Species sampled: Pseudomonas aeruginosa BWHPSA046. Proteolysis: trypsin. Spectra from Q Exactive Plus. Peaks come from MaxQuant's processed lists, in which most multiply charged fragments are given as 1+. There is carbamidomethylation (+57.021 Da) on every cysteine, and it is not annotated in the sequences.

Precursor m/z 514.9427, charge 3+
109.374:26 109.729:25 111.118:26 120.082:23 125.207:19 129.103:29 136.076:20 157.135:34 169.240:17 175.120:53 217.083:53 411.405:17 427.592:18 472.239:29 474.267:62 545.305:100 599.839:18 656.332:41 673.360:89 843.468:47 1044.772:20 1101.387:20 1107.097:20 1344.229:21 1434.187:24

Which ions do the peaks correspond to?
175.120 is y1, 217.083 is b2, 472.239 is b5, 474.267 is y4, 545.305 is y5, 656.332 is y6-NH3, 673.360 is y6, 843.468 is y8

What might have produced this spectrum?
TDALAVEGLQAAIDR (99%)